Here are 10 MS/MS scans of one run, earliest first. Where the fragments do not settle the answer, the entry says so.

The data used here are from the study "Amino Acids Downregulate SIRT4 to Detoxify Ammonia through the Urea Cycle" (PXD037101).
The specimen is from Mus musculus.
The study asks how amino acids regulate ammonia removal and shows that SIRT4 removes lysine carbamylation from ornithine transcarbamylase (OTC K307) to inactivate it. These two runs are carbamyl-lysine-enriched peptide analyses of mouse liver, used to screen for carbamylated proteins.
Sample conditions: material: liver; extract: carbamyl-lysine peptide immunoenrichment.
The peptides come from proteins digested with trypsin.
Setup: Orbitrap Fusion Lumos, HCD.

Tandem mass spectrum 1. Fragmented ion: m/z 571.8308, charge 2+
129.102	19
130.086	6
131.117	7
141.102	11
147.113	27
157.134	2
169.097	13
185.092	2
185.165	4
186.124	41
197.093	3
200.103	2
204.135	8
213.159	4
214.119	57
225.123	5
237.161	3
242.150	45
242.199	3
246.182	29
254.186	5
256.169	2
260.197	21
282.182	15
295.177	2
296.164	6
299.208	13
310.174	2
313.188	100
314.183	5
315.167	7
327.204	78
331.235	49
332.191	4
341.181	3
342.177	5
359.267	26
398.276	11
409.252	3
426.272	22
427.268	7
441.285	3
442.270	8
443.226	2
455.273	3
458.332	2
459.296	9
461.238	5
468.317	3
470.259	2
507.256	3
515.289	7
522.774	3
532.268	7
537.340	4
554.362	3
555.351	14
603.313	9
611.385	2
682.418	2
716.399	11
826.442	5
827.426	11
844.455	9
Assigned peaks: {"147.113": "y_1 +K", "204.135": "y_2 +G", "332.191": "y_3 +Q", "461.238": "y_4 +E", "532.268": "y_5 +A", "603.313": "y_6 +A", "716.399": "y_7 +L", "844.455": "y_8 +Q", "515.289": "y_9++ +K[Carbamidomethyl]", "299.208": "b_2 +LK[Carbamidomethyl]", "427.268": "b_3 +Q", "611.385": "b_5 +LA", "682.418": "b_6 +A", "470.259": "b_8++ +EQ", "129.102": "y_1-H2O", "130.086": "y_1-NH3", "186.124": "y_2-H2O", "314.183": "y_3-H2O", "315.167": "y_3-NH3", "443.226": "y_4-H2O", "826.442": "y_8-H2O", "827.426": "y_8-NH3", "282.182": "b_2-NH3", "409.252": "b_3-H2O", "313.188": "int. QLA"}
Sequence: LK[Carbamidomethyl]QLAAEQGK [75%]

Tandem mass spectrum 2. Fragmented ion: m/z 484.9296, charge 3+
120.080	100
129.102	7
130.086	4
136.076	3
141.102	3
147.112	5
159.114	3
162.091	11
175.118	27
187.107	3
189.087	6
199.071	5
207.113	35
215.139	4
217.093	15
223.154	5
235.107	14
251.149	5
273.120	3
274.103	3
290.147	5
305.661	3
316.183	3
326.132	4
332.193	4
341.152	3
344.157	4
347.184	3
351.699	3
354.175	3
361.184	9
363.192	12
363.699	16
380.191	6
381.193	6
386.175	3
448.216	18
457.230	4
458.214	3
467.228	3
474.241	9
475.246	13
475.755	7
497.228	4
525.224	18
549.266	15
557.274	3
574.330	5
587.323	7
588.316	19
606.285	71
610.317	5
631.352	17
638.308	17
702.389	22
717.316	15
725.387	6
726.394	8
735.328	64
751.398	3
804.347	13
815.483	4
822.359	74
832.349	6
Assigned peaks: {"147.112": "y_1 +K", "332.193": "y_4 +GGA", "574.330": "y_6 +GK[Carbamidomethyl]", "631.352": "y_7 +G", "316.183": "y_7++", "702.389": "y_8 +A", "351.699": "y_8++", "815.483": "y_9 +I", "326.132": "b_3 +MGH", "525.224": "b_6 +AGA", "638.308": "b_7 +I", "751.398": "b_8 +I", "129.102": "y_1-H2O", "130.086": "y_1-NH3", "497.228": "a_6", "610.317": "a_7"}
Sequence: MGHAGAIIAGGK[Carbamidomethyl]GGAK [40%]

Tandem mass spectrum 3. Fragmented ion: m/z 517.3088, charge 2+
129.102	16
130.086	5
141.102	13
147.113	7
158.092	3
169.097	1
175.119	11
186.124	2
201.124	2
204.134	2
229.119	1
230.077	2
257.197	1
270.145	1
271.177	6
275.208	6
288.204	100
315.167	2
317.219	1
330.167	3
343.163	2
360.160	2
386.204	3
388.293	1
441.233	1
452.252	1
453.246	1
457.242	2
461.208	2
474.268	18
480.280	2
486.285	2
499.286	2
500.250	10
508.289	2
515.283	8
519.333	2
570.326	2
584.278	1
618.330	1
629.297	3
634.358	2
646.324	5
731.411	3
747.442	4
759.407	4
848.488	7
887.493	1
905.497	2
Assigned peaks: {"147.113": "y_1 +K", "275.208": "y_2 +K", "388.293": "y_3 +I", "519.333": "y_4 +M", "634.358": "y_5 +D", "747.442": "y_6 +L", "848.488": "y_7 +T", "515.283": "b_4", "646.324": "b_5 +M", "759.407": "b_6 +I", "129.102": "y_1-H2O", "130.086": "y_1-NH3", "257.197": "y_2-H2O", "270.145": "b_2-NH3", "629.297": "b_5-NH3", "618.330": "a_5", "731.411": "a_6", "330.167": "int. TLD", "360.160": "int. LDM", "461.208": "int. TLDM"}
Sequence: K[Carbamidomethyl]TLDMIKK [75%]; else [Carbamidomethyl]-KTLDMIKK [10%]
The site of the modification is ambiguous.

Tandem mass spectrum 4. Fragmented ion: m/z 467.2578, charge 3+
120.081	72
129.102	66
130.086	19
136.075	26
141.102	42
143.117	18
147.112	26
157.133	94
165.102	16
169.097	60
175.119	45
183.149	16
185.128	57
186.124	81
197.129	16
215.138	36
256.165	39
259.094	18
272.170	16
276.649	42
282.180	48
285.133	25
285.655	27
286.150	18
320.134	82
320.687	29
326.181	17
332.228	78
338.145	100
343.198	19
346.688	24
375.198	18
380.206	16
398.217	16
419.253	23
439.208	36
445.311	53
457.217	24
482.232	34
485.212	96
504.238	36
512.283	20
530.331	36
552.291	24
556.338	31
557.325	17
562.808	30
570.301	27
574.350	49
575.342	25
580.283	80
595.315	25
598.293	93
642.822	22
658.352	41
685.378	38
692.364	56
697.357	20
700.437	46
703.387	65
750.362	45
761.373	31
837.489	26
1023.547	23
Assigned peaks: {"147.112": "y_1 +K", "332.228": "y_2 +K[Carbamidomethyl]", "445.311": "y_3 +L", "574.350": "y_4 +E", "703.387": "y_5 +E", "338.145": "b_3 +EAH", "485.212": "b_4 +F", "598.293": "b_5 +L", "697.357": "b_6 +V", "129.102": "y_1-H2O", "130.086": "y_1-NH3", "556.338": "y_4-H2O", "557.325": "y_4-NH3", "685.378": "y_5-H2O", "343.198": "y_5-H2O++", "320.134": "b_3-H2O", "580.283": "b_5-H2O", "457.217": "a_4", "570.301": "a_5", "398.217": "int. HFL", "120.081": "imm F"}
Sequence: EAHFLVEELK[Carbamidomethyl]K [90%]

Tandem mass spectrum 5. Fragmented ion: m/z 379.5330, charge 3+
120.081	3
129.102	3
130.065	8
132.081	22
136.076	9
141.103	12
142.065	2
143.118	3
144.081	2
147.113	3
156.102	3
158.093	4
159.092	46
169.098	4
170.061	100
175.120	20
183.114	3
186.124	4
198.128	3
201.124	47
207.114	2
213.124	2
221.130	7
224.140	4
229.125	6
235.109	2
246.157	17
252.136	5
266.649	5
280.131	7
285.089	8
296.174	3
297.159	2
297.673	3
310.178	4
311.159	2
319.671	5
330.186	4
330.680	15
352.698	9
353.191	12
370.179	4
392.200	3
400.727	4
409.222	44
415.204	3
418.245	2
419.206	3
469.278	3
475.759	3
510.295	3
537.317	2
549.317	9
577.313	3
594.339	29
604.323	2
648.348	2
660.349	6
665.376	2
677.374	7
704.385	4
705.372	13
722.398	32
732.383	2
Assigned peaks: {"175.120": "y_1 +R", "246.157": "y_2 +A", "409.222": "y_3 +Y", "594.339": "y_4 +K[Carbamidomethyl]", "297.673": "y_4++", "722.398": "y_5 +Q", "418.245": "y_6++ +I", "475.759": "y_7++ +D", "415.204": "b_3 +WDI", "158.093": "y_1-NH3", "577.313": "y_4-NH3", "705.372": "y_5-NH3", "353.191": "y_5-NH3++", "136.076": "imm Y", "159.092": "imm W"}
Sequence: WDIQK[Carbamidomethyl]YAR [90%]

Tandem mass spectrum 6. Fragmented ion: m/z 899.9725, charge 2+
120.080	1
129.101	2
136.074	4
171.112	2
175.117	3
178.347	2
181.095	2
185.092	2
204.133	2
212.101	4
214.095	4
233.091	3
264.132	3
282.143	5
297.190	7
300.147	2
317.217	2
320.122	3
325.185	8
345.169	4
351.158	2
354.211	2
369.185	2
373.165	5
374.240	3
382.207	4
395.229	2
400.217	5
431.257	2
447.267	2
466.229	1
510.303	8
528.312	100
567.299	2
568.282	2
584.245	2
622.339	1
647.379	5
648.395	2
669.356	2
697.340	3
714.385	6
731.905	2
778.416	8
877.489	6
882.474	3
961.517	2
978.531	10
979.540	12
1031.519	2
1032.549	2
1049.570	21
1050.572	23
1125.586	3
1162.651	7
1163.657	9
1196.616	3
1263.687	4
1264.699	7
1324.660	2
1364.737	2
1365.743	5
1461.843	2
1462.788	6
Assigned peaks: {"175.117": "y_1 +R", "447.267": "y_3 +SK[Carbamidomethyl]", "647.379": "y_5 +SL", "778.416": "y_6 +M", "877.489": "y_7 +V", "978.531": "y_8 +T", "1049.570": "y_9 +A", "1162.651": "y_10 +I", "1263.687": "y_11 +T", "1364.737": "y_12 +T", "961.517": "y_8-NH3", "1032.549": "y_9-NH3", "233.091": "b_2-H2O", "320.122": "b_3-H2O", "136.074": "imm Y", "979.540": "y_8 isotope", "1050.572": "y_9 isotope", "1163.657": "y_10 isotope"}
Sequence: YSSPTTIATVMSLSK[Carbamidomethyl]R [75%]

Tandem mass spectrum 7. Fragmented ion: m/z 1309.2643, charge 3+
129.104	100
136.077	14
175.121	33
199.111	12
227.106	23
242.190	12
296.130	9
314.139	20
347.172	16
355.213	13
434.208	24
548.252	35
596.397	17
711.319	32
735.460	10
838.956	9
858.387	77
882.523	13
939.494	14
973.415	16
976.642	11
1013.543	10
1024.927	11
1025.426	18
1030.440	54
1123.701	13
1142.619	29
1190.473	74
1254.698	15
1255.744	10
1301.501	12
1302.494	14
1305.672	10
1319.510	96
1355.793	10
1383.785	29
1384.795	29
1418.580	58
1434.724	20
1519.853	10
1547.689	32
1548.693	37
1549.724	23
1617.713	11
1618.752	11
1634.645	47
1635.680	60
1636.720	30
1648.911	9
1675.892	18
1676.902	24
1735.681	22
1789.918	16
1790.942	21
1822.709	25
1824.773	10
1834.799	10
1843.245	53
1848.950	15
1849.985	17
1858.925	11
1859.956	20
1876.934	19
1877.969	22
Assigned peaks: {"175.121": "y_1 +R", "347.172": "y_3 +GD", "434.208": "y_4 +S", "548.252": "y_5 +N", "711.319": "y_6 +Y", "858.387": "y_7 +F", "973.415": "y_8 +D", "1030.440": "y_9 +G", "1190.473": "y_10 +C[Carbamidomethyl]", "1319.510": "y_11 +E", "1418.580": "y_12 +V", "1634.645": "y_14 +SE", "1735.681": "y_15 +T", "1024.927": "y_18++ +PES", "242.190": "b_2 +IK", "596.397": "b_5 +PTR", "976.642": "b_9", "1123.701": "b_10 +F", "1383.785": "b_12 +ME", "1675.892": "b_14 +YE", "1790.942": "b_15 +N[Deamidated]", "1877.969": "b_16 +S", "939.494": "b_16++", "1301.501": "y_11-H2O", "1302.494": "y_11-NH3", "1859.956": "b_16-H2O", "1849.985": "a_16", "199.111": "int. PT", "227.106": "int. PE", "296.130": "int. SPE-H2O", "314.139": "int. SPE", "355.213": "int. PTR", "136.077": "imm Y", "1025.426": "y_18++ isotope", "1384.795": "b_12 isotope", "1676.902": "b_14 isotope"}
Sequence: IKPTRPLGLFMEYEN[Deamidated]SPESTSEVEC[Carbamidomethyl]GDFYNSGDR [85%]; else IKPTRPLGLFMEYENSPESTSEVEC[Carbamidomethyl]GDFYNSGDR at M+1 [5%]
A deamidated peptide is hard to tell from a heavier isotope of the unmodified one.

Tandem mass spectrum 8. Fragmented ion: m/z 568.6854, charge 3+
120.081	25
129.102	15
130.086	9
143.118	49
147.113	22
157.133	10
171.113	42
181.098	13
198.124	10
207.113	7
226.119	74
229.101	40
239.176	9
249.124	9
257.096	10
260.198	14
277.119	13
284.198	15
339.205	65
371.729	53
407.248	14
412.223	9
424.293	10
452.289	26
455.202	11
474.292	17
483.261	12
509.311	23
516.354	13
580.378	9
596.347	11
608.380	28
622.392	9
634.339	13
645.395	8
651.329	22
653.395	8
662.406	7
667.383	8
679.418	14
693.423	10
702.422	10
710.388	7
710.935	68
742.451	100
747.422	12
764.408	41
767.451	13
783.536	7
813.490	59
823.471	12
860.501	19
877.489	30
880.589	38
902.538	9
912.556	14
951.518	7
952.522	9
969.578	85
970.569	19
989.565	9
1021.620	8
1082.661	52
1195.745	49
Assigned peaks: {"147.113": "y_1 +K", "260.198": "y_2 +I", "516.354": "y_4 +K[Carbamidomethyl]A", "645.395": "y_5 +E", "742.451": "y_6 +P", "371.729": "y_6++", "813.490": "y_7 +A", "407.248": "y_7++", "912.556": "y_8 +V", "969.578": "y_9 +G", "1082.661": "y_10 +L", "1195.745": "y_11 +L", "662.406": "y_12++ +Q", "710.935": "y_13++ +P", "474.292": "y_13+++", "171.113": "b_2 +GL", "284.198": "b_3 +L", "509.311": "b_5 +PQ", "622.392": "b_6 +L", "129.102": "y_1-H2O", "130.086": "y_1-NH3", "653.395": "y_12-H2O++", "702.422": "y_13-NH3++", "143.118": "a_2", "198.124": "int. PQ-CO", "226.119": "int. PQ", "339.205": "int. LPQ", "412.223": "int. PEK[Carbamidomethyl]", "452.289": "int. LLPQ", "483.261": "int. APEK[Carbamidomethyl]", "596.347": "int. PEK[Carbamidomethyl]AI", "608.380": "int. PQLLGV"}
Sequence: GLLPQLLGVAPEK[Carbamidomethyl]AIK [70%]

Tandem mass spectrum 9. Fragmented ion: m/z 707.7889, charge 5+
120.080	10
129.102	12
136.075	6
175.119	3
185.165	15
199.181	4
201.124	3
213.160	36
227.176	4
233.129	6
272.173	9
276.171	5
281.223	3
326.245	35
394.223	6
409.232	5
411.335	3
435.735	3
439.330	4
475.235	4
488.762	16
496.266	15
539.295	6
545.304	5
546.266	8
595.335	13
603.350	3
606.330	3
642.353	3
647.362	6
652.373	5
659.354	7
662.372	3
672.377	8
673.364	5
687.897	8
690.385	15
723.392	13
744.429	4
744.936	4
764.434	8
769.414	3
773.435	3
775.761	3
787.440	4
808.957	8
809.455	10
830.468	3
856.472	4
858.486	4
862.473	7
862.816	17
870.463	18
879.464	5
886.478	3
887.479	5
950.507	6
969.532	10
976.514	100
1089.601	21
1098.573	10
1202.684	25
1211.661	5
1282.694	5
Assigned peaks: {"175.119": "y_1 +R", "272.173": "y_2 +P", "409.232": "y_3 +H", "496.266": "y_4 +S", "595.335": "y_5 +V", "723.392": "y_6 +Q", "870.463": "y_7 +F", "435.735": "y_7++", "969.532": "y_8 +V", "1098.573": "y_9 +E", "1211.661": "y_10 +L", "606.330": "y_10++", "1282.694": "y_11 +A", "862.473": "y_22+++", "276.171": "b_2 +FK", "603.350": "b_5 +VDL", "690.385": "b_6 +S", "787.440": "b_7 +P", "394.223": "b_7++", "950.507": "b_8 +Y", "672.377": "b_6-H2O", "673.364": "b_6-NH3", "120.080": "imm F", "136.075": "imm Y"}
Sequence: FKVDLSPYPTISHINK[Carbamidomethyl]ELLALEVFQVSHPR [60%]; else FKVDLSPYPTISH[Carbamidomethyl]INKELLALEVFQVSHPR [10%]
The site of the modification is ambiguous.

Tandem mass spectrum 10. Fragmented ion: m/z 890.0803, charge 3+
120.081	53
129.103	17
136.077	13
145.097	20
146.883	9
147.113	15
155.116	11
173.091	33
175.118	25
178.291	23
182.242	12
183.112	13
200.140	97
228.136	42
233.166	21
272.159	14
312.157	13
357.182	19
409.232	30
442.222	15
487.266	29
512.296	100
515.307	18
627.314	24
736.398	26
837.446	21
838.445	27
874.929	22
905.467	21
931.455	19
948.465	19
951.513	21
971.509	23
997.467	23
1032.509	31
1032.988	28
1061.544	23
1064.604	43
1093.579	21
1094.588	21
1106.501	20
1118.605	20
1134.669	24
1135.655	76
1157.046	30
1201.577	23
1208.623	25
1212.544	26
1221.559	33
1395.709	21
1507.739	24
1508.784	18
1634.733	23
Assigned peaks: {"175.118": "y_1 +R", "512.296": "y_4 +HVT", "627.314": "y_5 +N[Deamidated]", "948.465": "y_8 +SSF", "1061.544": "y_9 +L", "1208.623": "y_10 +F", "1634.733": "y_13 +C[Carbamidomethyl]EH", "931.455": "y_15++ +NI", "228.136": "b_2 +NI", "357.182": "b_3 +E", "1212.544": "y_20-NH3++", "200.140": "a_2", "120.081": "imm F"}
Sequence: NIETFAMNIC[Carbamidomethyl]EHFLSSFN[Deamidated]HVTR [90%]